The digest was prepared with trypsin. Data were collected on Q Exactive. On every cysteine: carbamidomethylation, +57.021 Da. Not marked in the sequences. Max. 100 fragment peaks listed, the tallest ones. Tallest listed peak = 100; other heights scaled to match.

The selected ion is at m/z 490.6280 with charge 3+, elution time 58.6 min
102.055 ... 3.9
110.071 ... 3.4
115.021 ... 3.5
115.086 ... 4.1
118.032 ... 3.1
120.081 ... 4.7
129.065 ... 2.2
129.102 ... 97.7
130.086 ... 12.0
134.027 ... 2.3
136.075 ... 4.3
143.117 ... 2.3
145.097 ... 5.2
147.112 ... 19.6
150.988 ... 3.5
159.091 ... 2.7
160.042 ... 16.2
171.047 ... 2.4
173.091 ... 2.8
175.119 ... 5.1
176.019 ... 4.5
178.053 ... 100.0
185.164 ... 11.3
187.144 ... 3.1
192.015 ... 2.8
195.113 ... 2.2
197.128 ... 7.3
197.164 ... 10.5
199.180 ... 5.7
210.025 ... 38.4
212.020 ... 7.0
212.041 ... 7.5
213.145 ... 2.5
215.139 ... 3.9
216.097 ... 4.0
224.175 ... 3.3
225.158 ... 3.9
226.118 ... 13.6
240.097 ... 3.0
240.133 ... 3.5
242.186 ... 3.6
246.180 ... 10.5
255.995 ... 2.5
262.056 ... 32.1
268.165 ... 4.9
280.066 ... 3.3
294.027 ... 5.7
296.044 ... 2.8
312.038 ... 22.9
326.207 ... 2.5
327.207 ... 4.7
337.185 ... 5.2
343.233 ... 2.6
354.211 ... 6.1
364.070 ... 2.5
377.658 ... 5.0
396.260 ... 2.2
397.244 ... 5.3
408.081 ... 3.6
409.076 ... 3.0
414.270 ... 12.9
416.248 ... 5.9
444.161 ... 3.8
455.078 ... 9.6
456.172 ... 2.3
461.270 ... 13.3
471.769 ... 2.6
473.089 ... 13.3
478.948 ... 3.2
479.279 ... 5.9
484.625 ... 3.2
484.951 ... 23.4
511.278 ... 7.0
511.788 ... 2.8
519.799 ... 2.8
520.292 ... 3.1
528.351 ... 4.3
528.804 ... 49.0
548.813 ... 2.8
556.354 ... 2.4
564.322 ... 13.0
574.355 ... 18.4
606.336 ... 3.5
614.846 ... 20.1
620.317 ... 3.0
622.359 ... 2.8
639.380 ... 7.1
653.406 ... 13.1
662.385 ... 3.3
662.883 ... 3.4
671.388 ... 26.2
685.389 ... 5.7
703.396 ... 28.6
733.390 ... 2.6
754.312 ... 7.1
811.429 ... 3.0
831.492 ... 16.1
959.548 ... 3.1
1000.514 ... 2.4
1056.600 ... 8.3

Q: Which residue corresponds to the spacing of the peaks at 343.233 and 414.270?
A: For a gap of 71.037, the match is alanine (A), with residue mass 71.037.

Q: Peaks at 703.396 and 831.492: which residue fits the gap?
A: A residue mass of 128.095, that of lysine (K), matches the observed gap of 128.096.

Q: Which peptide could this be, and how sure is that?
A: KLTAPQKELSQVK [confident, 99%]

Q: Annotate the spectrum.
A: 129.102 is y1-H2O, 528.804 is y9 2+, 703.396 is y6, 671.388 is y12 2+, 484.951 is p-NH3 3+, 614.846 is y11 2+, 147.112 is y1, 574.355 is y5, 831.492 is y7, 461.270 is y4, 564.322 is y10 2+, 414.270 is b4, 130.086 is y1-NH3, 246.180 is y2, 1056.600 is y9, 639.380 is b6, 354.211 is internal-PQK, 416.248 is y7 2+, 685.389 is y6-H2O, 397.244 is b4-NH3, 225.158 is b2-NH3, 102.055 is immonium E, 242.186 is b2, 606.336 is y11-NH3 2+, 662.883 is b12 2+ M+1, 662.385 is b12 2+, 224.175 is b2-H2O, 484.625 is p-H2O 3+, 520.292 is y9-NH3 2+, 959.548 is y8, 519.799 is y9-H2O 2+, 622.359 is b6-NH3, 343.233 is b3, 471.769 is y8-NH3 2+, 326.207 is b3-NH3, 396.260 is b4-H2O

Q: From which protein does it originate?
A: Tuftelin-interacting protein 11 (TFIP11, Q9UBB9, Homo sapiens), residues 255 to 267; it is shared, with other genes numbering 1.